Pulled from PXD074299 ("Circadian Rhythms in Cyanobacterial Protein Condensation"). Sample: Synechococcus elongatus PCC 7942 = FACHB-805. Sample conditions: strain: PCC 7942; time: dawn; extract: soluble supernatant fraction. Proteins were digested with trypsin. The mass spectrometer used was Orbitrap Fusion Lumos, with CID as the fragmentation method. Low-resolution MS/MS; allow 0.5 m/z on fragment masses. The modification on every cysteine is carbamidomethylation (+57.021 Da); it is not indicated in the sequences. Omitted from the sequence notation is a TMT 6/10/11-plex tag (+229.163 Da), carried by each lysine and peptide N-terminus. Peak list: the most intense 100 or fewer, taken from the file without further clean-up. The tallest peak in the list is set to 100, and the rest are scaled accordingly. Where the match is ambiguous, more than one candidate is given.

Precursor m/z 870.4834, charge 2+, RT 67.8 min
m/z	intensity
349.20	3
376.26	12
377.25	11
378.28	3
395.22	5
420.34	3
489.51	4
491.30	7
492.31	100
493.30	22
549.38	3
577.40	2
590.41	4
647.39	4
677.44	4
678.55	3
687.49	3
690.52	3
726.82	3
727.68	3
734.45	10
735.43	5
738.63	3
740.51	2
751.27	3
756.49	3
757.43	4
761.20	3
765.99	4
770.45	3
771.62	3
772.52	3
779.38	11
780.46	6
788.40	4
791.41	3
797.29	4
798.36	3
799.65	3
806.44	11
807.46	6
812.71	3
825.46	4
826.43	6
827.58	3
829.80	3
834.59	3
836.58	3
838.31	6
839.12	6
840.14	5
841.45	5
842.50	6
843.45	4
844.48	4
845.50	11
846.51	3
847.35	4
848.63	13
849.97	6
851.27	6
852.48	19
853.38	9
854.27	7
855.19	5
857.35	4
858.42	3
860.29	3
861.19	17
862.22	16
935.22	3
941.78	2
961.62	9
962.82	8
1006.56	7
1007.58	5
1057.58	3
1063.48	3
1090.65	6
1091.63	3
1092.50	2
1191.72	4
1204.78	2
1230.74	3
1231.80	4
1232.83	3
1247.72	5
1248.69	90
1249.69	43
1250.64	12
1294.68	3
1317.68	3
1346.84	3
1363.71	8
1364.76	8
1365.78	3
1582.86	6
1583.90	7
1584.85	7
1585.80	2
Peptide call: FN[Deamidated]GTEVQGSTLK
How sure: 99%
Mods: deamidation on N2
Explained intensity: 56%
Measured neutral mass: 1738.952 Da
Residues the ladder does not order: V6-Q7
Ions assigned: 492.31 [b2], 1248.69 [y10], 1249.69 [y10 M+1], 493.30 [b2 M+1], 861.19 [precursor-H2O^2+], 376.26 [y1], 779.38 [b5], 377.25 [b1], 845.50 [y6-NH3], 734.45 [y5], 961.62 [y7], 1364.76 [b11], 1363.71 [y11], 1006.56 [b7], 780.46 [b5 M+1], 1090.65 [y8], 735.43 [y5 M+1], 1007.58 [b7 M+1], 677.44 [y4], 590.41 [y3], 489.51 [y2], 1191.72 [y9], 1365.78 [b11 M+1], 1230.74 [y10-H2O], 349.20 [a1], 549.38 [b3], 846.51 [y6-NH3 M+1], 1091.63 [y8 M+1], 1063.48 [b8], 378.28 [b1 M+1]